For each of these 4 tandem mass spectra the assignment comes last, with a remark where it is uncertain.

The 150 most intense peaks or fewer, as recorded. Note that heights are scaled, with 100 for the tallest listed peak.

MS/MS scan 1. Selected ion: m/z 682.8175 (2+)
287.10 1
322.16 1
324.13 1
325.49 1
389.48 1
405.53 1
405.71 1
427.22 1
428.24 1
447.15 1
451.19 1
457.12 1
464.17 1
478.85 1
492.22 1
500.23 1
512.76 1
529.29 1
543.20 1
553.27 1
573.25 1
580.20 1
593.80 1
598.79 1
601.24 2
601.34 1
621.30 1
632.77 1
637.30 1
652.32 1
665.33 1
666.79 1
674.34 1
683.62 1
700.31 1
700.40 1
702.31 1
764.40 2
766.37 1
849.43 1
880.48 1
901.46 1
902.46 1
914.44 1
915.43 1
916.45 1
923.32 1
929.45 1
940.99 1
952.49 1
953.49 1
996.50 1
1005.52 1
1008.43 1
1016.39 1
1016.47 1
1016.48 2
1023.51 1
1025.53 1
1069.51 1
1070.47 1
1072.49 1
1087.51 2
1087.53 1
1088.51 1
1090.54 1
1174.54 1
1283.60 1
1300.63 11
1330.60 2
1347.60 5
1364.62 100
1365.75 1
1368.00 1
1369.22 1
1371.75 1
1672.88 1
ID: NYADHVK[+86.0368]EM[+15.9949]R [40%]
Matched peaks:
- 322.16: y2
- 500.23: y7-17(2+)
- 573.25: a5
- 601.24: b5
- 601.34: y4-64
- 665.33: y4
- 700.31: b6
- 700.40: y5-64
- 764.40: y5
- 901.46: y6
- 914.44: b7
- 952.49: y7-64
- 1016.48: y7
- 1069.51: y8-18
- 1087.51: y8
- 1088.51: y8 isotope
- 1364.62: p

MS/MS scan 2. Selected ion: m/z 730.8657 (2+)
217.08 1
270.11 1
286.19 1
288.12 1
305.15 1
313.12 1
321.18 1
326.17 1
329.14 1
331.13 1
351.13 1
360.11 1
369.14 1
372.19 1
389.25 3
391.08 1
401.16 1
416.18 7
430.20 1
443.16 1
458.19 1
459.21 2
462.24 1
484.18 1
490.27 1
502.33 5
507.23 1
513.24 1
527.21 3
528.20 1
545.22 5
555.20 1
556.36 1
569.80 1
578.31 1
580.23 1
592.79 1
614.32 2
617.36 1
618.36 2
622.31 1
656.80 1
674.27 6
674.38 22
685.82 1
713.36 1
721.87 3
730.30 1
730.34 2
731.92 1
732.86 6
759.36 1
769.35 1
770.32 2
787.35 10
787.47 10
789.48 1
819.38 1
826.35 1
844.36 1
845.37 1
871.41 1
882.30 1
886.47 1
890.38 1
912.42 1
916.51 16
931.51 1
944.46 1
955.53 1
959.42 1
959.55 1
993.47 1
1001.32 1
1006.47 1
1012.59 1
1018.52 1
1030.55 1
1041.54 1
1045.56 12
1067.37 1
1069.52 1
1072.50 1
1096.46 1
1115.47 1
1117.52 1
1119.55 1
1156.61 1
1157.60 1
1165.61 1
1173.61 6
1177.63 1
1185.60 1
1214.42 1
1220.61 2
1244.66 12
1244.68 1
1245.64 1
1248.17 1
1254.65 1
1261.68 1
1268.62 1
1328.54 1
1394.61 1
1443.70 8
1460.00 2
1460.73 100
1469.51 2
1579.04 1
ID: SEAQEEIGDLK[+86.0368]R [90%]
Error: +1.0 ppm
Share of listed intensity explained: 75%
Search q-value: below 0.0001
Matched peaks:
- 270.11: b3-18
- 288.12: b3
- 389.25: y2
- 416.18: b4
- 458.19: internal EAQE
- 502.33: y3
- 527.21: b5-18
- 528.20: b5-17
- 545.22: b5
- 578.31: y9-18(2+)
- 614.32: y10-17(2+)
- 617.36: y4
- 674.27: b6
- 674.38: y5
- 721.87: p-18(2+)
- 770.32: b7-17
- 787.35: b7
- 787.47: y6
- 826.35: b8-18
- 844.36: b8
- 916.51: y7
- 1045.56: y8
- 1173.61: y9
- 1244.66: y10
- 1268.62: b11-18
- 1460.73: p

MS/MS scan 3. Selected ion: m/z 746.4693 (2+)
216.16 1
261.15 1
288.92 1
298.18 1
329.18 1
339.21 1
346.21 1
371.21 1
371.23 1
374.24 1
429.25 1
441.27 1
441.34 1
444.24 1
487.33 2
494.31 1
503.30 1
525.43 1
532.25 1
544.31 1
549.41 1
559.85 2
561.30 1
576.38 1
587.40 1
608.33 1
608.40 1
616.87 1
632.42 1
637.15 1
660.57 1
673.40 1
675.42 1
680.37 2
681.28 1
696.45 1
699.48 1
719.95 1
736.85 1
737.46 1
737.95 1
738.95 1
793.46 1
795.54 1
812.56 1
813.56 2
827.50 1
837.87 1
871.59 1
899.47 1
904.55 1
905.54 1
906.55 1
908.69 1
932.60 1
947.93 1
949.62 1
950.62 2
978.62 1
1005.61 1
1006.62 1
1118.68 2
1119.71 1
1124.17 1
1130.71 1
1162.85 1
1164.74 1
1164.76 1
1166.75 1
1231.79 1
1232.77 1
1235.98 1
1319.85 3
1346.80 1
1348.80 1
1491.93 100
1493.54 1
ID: TAGVK[+86.0368]HLIVLINK [80%]
Matched peaks:
- 329.18: b4
- 374.24: y3
- 487.33: y4
- 494.31: b9-18(2+)
- 503.30: b9(2+)
- 559.85: b10(2+)
- 680.37: b6
- 699.48: y6
- 737.46: p-18(2+)
- 737.95: p-17(2+)
- 793.46: b7
- 795.54: y7-17
- 812.56: y7
- 906.55: b8
- 932.60: y8-17
- 949.62: y8
- 1005.61: b9
- 1118.68: b10
- 1231.79: b11
- 1319.85: y11
- 1491.93: p

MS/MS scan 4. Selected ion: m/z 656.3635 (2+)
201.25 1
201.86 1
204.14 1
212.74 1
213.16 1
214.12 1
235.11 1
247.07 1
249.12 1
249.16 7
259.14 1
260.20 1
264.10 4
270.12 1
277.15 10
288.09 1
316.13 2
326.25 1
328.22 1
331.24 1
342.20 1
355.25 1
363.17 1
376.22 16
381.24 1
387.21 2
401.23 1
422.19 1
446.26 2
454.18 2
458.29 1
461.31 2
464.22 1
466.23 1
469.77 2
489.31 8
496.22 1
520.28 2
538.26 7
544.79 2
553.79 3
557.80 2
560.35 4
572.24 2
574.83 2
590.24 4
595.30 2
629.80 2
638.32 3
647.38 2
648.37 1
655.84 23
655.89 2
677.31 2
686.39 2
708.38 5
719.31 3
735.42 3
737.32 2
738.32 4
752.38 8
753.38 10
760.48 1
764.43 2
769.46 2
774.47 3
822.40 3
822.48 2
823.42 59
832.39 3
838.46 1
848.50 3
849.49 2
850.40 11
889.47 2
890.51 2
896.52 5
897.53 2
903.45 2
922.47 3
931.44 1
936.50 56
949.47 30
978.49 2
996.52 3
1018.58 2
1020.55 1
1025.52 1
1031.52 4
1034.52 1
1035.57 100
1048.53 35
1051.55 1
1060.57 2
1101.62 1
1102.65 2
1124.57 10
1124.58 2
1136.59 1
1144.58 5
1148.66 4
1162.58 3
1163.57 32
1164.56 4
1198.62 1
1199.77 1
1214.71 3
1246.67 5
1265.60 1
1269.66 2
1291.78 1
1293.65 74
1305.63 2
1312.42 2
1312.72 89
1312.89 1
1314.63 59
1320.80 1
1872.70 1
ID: YIVLAK[+86.0368]DFEK [90%]
Error: +0.2 ppm
Share of listed intensity explained: 34%
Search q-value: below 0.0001
Matched peaks:
- 249.16: a2
- 277.15: b2
- 376.22: b3
- 461.31: a4
- 489.31: b4
- 538.26: y4
- 560.35: b5
- 574.83: y9(2+)
- 752.38: y5
- 774.47: b6
- 823.42: y6
- 936.50: y7
- 1035.57: y8
- 1148.66: y9

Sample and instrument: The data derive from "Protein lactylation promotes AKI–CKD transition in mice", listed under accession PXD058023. The sample originates from Mus musculus. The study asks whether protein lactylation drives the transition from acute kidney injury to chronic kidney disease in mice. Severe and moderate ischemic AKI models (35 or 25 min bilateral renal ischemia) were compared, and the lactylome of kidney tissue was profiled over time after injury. Cleavage enzyme: trypsin. The instrument used was timsTOF Pro. The peak lists were processed by MaxQuant, which moves fragments of known charge to their 1+ m/z.